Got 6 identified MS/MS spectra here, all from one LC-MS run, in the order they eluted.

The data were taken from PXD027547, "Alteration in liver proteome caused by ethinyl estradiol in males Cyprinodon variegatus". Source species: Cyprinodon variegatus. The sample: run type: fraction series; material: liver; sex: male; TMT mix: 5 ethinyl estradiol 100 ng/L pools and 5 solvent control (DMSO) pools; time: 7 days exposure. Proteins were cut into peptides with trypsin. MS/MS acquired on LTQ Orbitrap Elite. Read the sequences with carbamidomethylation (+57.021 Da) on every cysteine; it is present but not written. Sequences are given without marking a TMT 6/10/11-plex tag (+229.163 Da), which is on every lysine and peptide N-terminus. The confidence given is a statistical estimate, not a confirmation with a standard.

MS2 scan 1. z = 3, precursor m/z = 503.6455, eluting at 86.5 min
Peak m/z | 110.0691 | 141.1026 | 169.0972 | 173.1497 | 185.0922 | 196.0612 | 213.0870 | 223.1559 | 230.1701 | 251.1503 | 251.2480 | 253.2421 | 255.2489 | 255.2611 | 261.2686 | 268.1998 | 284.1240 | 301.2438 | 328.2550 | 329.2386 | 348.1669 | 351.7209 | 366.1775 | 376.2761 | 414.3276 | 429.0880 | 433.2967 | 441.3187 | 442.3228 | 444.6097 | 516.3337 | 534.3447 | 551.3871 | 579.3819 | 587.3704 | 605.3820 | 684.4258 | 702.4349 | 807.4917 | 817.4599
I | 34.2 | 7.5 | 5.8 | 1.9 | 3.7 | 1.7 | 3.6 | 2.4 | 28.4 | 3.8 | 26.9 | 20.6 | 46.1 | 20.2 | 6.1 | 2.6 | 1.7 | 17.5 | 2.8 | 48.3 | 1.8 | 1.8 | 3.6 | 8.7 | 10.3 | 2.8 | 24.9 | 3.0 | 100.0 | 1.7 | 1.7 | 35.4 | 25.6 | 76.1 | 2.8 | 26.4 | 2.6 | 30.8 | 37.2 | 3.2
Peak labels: y1+ +K (376.28), y2+ +G (433.30), y3+ +T (534.34), y4+ +A (605.38), y5+ +P (702.43), y5++ (351.72), y6+ +D (817.46), b1+ +V (329.24), b2+ +I (442.32), b3+ +H (579.38), b5+ +ID (807.49), y3-H2O+ (516.33), y4-H2O+ (587.37), y5-H2O+ (684.43), a1+ (301.24), a2+ (414.33), a3+ (551.39), internal-PA-CO (141.10), internal-PA (169.10), internal-DP-CO (185.09), internal-DP (213.09), internal-IH-CO (223.16), internal-IH (251.15), internal-DPA (284.12), internal-HID (366.18), immonium H (110.07), cleaved tag (230.17)
Hits:
#1 VIHIDPATGK (confidence 99%)
PTMs: only the fixed ones | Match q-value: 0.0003 | Precursor neutral mass: 1507.915 Da | Residues the ladder does not order: none

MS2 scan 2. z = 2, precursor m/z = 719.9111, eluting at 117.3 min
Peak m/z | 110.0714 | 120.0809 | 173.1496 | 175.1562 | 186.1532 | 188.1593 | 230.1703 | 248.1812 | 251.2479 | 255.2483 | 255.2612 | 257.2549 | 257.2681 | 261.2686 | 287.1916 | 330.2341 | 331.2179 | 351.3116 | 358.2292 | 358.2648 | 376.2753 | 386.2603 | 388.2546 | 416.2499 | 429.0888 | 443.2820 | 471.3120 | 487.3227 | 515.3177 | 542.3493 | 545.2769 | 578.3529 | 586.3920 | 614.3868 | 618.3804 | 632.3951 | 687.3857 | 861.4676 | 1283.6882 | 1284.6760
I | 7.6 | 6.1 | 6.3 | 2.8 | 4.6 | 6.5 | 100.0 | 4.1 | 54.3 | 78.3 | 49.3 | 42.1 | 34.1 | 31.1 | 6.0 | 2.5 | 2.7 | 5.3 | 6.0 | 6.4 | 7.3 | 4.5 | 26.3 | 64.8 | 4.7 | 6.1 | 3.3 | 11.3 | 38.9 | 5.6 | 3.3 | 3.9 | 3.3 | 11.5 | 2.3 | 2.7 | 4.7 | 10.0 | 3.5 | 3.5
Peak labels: y1+ +K (376.28), y3+ +MA (578.35), b1+ +G (287.19), b2+ +V (386.26), b3+ +G (443.28), b4+ +V (542.35), b7+ +FGD (861.47), a2+ (358.26), immonium F (120.08), cleaved tag (230.17)
Hits:
#1 GVGVFGDMAK (confidence 90%)
PTMs: only the fixed ones | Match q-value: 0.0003 | Precursor neutral mass: 1437.808 Da | Residues the ladder does not order: F5-D7, M8-A9

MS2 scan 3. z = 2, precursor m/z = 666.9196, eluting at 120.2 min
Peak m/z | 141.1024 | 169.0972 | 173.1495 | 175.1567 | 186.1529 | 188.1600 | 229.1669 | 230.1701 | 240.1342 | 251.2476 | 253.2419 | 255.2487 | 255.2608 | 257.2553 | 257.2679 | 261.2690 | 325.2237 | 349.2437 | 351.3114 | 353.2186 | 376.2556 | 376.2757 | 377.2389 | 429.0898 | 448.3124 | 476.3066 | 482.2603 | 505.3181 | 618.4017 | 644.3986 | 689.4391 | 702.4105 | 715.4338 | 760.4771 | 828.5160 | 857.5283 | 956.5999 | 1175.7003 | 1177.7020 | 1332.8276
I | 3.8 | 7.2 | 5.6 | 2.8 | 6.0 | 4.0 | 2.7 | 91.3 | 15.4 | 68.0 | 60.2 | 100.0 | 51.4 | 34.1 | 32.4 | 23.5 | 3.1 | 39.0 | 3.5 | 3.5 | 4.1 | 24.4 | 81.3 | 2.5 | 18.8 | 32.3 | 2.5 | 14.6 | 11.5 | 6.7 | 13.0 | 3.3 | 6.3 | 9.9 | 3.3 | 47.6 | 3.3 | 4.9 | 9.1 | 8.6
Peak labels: y1+ +K (376.28), y2+ +E (505.32), y3+ +L (618.40), y4+ +A (689.44), y5+ +A (760.48), y6+ +P (857.53), y7+ +V (956.60), b1+ +F (377.24), b2+ +V (476.31), b4+ +PA (644.40), b5+ +A (715.43), b6+ +L (828.52), a1+ (349.24), a2+ (448.31), p+ (1332.83), internal-PAA (240.13), internal-PAAL (353.22), internal-PAALE (482.26), cleaved tag (230.17)
Hits:
#1 FVPAALEK (confidence 99%)
PTMs: only the fixed ones | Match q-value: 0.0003 | Precursor neutral mass: 1331.825 Da | Residues the ladder does not order: none

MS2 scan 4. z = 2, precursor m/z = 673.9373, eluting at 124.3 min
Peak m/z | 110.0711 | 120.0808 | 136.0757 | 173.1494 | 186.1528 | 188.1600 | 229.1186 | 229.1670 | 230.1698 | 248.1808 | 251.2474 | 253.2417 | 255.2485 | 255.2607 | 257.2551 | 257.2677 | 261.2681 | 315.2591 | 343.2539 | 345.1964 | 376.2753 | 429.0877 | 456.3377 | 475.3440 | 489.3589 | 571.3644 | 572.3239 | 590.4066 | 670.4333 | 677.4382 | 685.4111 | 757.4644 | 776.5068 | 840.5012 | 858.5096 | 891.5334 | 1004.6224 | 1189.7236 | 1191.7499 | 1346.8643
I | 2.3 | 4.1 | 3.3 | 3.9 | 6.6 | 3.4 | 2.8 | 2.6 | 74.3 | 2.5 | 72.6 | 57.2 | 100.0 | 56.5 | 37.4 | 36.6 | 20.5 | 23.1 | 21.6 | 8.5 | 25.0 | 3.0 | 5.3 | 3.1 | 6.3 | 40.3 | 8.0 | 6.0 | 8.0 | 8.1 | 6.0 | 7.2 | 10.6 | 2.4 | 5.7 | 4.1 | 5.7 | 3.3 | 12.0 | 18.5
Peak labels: y1+ +K (376.28), y2+ +I (489.36), y3+ +T (590.41), y4+ +S (677.44), y5+ +V (776.51), y6+ +D (891.53), y7+ +I (1004.62), b1+ +I (343.25), b2+ +I (456.34), b3+ +D (571.36), b4+ +V (670.43), b5+ +S (757.46), b6+ +T (858.51), b6-H2O+ (840.50), a1+ (315.26), p+ (1346.86), cleaved tag (230.17)
Hits:
#1 IIDVSTIK (confidence 99%)
PTMs: only the fixed ones | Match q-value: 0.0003 | Precursor neutral mass: 1345.860 Da | Residues the ladder does not order: none

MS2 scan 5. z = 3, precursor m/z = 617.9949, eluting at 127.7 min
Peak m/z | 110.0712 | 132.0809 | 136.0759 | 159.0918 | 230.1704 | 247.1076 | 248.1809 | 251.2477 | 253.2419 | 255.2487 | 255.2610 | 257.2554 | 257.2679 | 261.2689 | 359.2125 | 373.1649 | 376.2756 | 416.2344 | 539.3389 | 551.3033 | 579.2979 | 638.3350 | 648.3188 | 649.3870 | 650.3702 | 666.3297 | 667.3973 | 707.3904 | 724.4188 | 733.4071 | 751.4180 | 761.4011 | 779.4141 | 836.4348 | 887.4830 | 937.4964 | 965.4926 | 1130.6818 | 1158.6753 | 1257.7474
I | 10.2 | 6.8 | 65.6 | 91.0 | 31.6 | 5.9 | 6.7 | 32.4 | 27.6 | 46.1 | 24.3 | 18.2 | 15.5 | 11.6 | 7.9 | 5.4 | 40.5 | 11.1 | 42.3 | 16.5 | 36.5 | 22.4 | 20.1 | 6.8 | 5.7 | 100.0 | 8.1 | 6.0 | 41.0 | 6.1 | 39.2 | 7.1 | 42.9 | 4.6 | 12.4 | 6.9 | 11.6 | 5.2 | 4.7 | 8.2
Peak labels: y1+ +K (376.28), y2+ +Y (539.34), y3+ +Q (667.40), y4+ +G (724.42), y5+ +Y (887.48), b1+ +E (359.21), b2+ +G (416.23), b3+ +Y (579.30), b4+ +S (666.33), b5+ +I (779.41), b6+ +W (965.49), y3-H2O+ (649.39), y3-NH3+ (650.37), y4-NH3+ (707.39), b4-H2O+ (648.32), b5-H2O+ (761.40), a3+ (551.30), a4+ (638.34), a5+ (751.42), a6+ (937.50), immonium Y (136.08), immonium W (159.09), cleaved tag (230.17)
Hits:
#1 EGYSIWYGQYK (confidence 99%)
PTMs: only the fixed ones | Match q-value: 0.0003 | Precursor neutral mass: 1850.963 Da | Residues the ladder does not order: none

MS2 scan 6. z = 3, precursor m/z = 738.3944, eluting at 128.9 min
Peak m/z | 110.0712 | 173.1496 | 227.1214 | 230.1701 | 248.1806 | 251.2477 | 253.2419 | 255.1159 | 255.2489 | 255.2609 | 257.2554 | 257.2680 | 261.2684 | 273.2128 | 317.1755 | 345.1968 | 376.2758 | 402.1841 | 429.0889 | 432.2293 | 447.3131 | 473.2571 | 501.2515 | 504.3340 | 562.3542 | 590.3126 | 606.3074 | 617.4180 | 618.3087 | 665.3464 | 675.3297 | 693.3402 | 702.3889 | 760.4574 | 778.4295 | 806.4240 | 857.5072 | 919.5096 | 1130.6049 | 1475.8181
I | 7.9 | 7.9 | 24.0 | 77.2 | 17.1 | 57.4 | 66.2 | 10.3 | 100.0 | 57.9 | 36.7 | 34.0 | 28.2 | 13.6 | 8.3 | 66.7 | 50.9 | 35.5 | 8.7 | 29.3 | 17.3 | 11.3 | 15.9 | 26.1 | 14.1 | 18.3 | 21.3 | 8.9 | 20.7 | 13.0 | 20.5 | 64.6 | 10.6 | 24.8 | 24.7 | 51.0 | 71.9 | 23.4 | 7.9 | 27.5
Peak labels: y1+ +K (376.28), y2+ +Q (504.33), y3+ +I (617.42), b1+ +D (345.20), b3+ +FN (606.31), b4+ +S (693.34), b5+ +L (806.42), b6+ +I (919.51), b4-H2O+ (675.33), b8-H2O+ (1130.60), a4+ (665.35), a5+ (778.43), cleaved tag (230.17)
Hits:
#1 DFNSLIQTCSSNIQK (confidence 99%)
PTMs: only the fixed ones | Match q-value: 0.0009 | Precursor neutral mass: 2212.161 Da | Residues the ladder does not order: F2-N3, Q7-N12